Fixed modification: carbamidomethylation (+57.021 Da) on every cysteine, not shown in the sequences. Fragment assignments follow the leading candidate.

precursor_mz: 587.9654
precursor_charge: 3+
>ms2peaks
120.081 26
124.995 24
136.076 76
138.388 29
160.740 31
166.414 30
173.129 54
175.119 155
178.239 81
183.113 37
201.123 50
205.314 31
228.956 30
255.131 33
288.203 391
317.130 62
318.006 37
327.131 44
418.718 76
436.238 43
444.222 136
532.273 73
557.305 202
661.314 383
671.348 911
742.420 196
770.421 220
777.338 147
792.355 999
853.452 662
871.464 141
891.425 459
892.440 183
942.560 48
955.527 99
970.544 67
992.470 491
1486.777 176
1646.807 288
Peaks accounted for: 173.129 internal-VT-CO, 175.119 y1, 183.113 internal-VT-H2O, 201.123 internal-VT, 288.203 y2, 436.238 b8++, 444.222 b4, 532.273 y4, 557.305 b5, 661.314 y5, 671.348 b6, 742.420 a7, 770.421 b7, 792.355 y6, 853.452 b8-H2O, 871.464 b8, 891.425 y7, 992.470 y8
Best match: RTGELNVTVMEEDLR (99%)
Elemental formula: C72H124N22O27S
Precursor neutral mass: 1760.874 Da
Residues whose order the peaks leave open: R1-E4, E12-D13

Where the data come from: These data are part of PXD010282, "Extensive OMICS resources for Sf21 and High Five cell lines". The study's record names Spodoptera frugiperda and Trichoplusia ni. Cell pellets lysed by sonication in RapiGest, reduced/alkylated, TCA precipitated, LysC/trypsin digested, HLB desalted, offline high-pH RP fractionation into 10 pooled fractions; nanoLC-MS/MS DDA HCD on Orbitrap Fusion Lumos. Conditions of this sample: strain: High Five; material: cells; extract: tryptic peptides, high pH reversed-phase prefractionated; method: MaxQuant Andromeda peak list, HCD FTMS. Digestion: trypsin. Fragment peaks have been charge-reduced to 1+ wherever their charge could be determined.